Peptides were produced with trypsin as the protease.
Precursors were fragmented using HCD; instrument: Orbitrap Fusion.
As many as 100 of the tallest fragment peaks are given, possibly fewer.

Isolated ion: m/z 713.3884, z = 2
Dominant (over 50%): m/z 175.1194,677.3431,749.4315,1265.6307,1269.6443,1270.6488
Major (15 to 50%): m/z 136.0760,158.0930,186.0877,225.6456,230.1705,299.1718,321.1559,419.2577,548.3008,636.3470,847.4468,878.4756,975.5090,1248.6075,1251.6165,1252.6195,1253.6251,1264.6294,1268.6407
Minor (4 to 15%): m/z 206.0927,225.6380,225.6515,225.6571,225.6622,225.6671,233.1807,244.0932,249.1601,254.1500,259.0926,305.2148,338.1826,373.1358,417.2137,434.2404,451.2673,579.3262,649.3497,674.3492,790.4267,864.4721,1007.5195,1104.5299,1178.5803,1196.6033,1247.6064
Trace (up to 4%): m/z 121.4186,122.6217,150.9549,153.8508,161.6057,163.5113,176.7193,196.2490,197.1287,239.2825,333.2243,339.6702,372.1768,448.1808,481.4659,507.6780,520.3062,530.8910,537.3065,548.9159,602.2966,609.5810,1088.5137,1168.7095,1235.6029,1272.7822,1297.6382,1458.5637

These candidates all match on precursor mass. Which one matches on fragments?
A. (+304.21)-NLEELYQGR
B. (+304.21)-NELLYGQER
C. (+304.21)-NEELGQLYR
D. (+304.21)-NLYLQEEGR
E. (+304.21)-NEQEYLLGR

It is C, (+304.21)-NEELGQLYR. Number of matched b and y ions: 5 for A, 5 for B, 14 for C, 3 for D and 5 for E.

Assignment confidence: 99%
Marked peaks: 175.1194 [y1], 677.3431 [b3], 749.4315 [y6], 299.1718 [int. LGQ], 136.0760 [immonium Y], 975.5090 [b6], 878.4756 [y7], 158.0930 [y1-17], 636.3470 [y5], 321.1559 [y2-17], 548.3008 [b2], 186.0877 [int. GQ], 419.2577 [b1], 847.4468 [b5], 434.2404 [y3-17], 790.4267 [b4], 451.2673 [y3], 338.1826 [y2], 305.2148 [tag ion], 579.3262 [y4], 259.0926 [int. EE], 1007.5195 [y8], 649.3497 [a3], 520.3062 [a2], 372.1768 [int. EEL]